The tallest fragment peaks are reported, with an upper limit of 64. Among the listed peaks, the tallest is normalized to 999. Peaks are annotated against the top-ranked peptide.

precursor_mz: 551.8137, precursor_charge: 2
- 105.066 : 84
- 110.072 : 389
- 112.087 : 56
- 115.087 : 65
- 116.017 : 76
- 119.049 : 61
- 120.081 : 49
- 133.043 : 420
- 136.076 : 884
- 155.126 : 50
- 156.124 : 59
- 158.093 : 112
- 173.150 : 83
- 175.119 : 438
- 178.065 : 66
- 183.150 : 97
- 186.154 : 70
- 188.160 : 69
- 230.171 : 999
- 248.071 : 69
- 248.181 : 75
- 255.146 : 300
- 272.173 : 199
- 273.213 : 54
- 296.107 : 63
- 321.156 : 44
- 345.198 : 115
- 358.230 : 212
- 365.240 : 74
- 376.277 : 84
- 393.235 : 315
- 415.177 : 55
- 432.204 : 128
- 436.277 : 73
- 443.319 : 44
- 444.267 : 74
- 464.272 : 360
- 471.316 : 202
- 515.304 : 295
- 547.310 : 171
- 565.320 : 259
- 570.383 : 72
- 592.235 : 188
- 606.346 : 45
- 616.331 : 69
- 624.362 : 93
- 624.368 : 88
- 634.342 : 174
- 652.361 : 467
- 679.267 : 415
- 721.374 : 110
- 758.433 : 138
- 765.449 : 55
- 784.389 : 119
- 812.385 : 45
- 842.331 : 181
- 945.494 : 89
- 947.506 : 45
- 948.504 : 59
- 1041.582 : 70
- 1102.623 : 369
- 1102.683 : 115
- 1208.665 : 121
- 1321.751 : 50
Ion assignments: 175.12 (y(1) +R), 758.43 (y(6)), 345.20 (b(1) +[TMT6plex]-D), 444.27 (b(2) +V), 515.30 (b(3) +A), 652.36 (b(4) +H), 765.45 (b(5) +L), 158.09 (y(1)-NH3), 321.16 (y(2)-NH3), 624.37 (a(4)), 1102.62 (precursor), 110.07 (imm H), 112.09 (imm R-NH3), 136.08 (imm Y), 230.17 (cleaved tag)
Sequence: [TMT6plex]-DVAHLYR
Confidence: fairly confident
Calculated monoisotopic mass: 1101.6134 Da | Intensity explained: 43% | Cleavages seen: 6 of 6 | Species: Homo sapiens | Observed mass: 1101.613 Da

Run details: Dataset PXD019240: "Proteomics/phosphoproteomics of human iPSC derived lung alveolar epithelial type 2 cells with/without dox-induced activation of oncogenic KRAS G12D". Sample source (organism): Homo sapiens. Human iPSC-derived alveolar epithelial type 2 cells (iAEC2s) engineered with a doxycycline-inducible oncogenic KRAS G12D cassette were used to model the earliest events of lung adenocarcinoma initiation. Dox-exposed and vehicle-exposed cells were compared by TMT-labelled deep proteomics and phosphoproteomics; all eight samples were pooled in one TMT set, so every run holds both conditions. Recorded for this sample: strain: iPSC line with NKX2-1 GFP and SFTPC tdTomato reporters; material: iPSC-derived alveolar epithelial type 2 cells; genotype: doxycycline-inducible KRAS G12D in AAVS1; extract: whole proteome; tmt mix: doxycycline vs vehicle. Cleavage enzyme: trypsin. Acquisition instrument: Q Exactive HF-X. The peak lists were processed by MaxQuant, which moves fragments of known charge to their 1+ m/z.